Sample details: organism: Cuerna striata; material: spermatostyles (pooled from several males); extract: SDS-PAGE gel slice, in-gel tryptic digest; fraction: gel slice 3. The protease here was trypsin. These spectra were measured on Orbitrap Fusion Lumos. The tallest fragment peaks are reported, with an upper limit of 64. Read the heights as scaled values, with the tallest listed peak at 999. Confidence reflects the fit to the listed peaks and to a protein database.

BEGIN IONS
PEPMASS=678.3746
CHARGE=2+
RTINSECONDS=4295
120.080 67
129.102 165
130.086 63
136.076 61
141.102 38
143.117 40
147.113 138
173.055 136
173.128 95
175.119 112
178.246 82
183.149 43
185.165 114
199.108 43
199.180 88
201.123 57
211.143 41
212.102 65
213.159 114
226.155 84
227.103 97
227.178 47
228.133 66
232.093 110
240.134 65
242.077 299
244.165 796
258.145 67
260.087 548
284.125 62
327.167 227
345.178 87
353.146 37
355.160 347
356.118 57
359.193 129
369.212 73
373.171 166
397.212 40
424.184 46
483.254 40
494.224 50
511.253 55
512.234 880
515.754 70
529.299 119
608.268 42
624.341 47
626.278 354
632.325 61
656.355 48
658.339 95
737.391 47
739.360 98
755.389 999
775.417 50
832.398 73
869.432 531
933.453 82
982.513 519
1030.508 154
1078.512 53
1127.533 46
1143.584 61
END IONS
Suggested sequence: IVLPTAEDVAAEK
Assignment confidence: 90%
Lower-ranked matches: -
PTMs: none | Elemental formula: C60H102N14O21 | Precursor error: +0.2 ppm | Share of listed intensity explained: 12% | Bonds covered: 6 of 12 | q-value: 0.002 | Stretches of unproven order: I1-V2, A6-E7, D8-E12
Annotation:
y1-H2O	129.102
y1-NH3	130.086
y1	147.113
a2	185.165
b2	213.159
y2-H2O	258.145
y10²⁺	515.754
y6	632.325
y8	832.398
y9	933.453
y10	1030.508
y11	1143.584
Further peaks fit a co-eluting peptide: DGSIINPEGIDPK [z=2] - b2 173.055, y2 244.165, b3 260.087, y3 359.193, b4 373.171, y5 529.299, y6 658.339, y7 755.389, y8 869.432, y9 982.513